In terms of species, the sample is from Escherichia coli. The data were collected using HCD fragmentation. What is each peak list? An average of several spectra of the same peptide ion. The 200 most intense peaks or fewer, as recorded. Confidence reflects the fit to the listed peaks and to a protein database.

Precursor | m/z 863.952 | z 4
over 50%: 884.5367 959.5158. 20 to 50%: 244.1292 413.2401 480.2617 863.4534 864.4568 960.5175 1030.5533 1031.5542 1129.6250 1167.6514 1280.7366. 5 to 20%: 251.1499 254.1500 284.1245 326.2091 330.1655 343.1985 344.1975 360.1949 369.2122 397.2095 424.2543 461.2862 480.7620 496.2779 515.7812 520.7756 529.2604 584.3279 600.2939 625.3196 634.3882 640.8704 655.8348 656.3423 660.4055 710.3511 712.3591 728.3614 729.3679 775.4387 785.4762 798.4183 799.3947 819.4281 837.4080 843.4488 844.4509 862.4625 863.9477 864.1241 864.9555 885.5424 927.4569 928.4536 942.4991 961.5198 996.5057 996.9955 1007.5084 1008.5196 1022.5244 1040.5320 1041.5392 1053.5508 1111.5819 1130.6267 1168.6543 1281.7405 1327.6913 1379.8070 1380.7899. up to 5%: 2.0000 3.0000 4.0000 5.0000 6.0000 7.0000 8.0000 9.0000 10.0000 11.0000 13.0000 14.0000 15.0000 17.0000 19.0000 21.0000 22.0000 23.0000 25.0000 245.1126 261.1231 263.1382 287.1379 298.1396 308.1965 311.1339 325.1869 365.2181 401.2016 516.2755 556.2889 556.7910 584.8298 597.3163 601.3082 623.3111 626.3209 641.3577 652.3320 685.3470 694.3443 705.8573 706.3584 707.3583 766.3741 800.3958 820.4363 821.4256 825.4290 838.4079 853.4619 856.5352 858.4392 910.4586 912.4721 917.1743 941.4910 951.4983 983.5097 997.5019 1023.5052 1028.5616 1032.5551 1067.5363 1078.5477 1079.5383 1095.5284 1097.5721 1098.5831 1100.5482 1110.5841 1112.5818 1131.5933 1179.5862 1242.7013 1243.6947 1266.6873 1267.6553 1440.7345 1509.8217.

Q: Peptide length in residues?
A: It has 33 residues.

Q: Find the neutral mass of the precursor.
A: 3451.779 Da; that is (m/z − 1.00728) times 4.

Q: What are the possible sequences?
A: ASLEQAQAQLAQAELNLQDSTLVAPSDGTLLTR
Estimated probability: 99%

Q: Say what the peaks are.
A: 660.4055 -> y(6); 775.4387 -> y(7); 959.5158 -> y(9); 480.2617 -> y(9)^2+; 1030.5533 -> y(10); 515.7812 -> y(10)^2+; 1129.6250 -> y(11); 1242.7013 -> y(12); 1327.6913 -> y(25)^2+; 401.2016 -> b(4); 529.2604 -> b(5); 600.2939 -> b(6); 728.3614 -> b(7); 799.3947 -> b(8); 927.4569 -> b(9); 1040.5320 -> b(10); 1111.5819 -> b(11); 941.4910 -> y(9)-H2O; 942.4991 -> y(9)-NH3; 1098.5831 -> y(21)-H2O^2+; 254.1500 -> b(3)-H2O; 710.3511 -> b(7)-H2O; 1022.5244 -> b(10)-H2O; 1023.5052 -> b(10)-NH3; 863.9477 -> prec^4+; 330.1655 -> int. SLE; 480.7620 -> y(9)^2+ 13C; 516.2755 -> y(10)^2+ 13C; 729.3679 -> b(7) 13C; 800.3958 -> b(8) 13C; 928.4536 -> b(9) 13C; 960.5175 -> y(9) 13C; 961.5198 -> y(9) 13C2; 1031.5542 -> y(10) 13C; 1032.5551 -> y(10) 13C2; 1041.5392 -> b(10) 13C; 1112.5818 -> b(11) 13C; 1130.6267 -> y(11) 13C; 1243.6947 -> y(12) 13C

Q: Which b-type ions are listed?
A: b4, b5, b6, b7, b8, b9, b10 and b11.

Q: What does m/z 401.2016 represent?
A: m/z 401.2016 is b(4): the first 4 residues (ASLE), charge 1+.

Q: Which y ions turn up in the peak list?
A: y6, y7, y9, y10, y11, y12 and y25.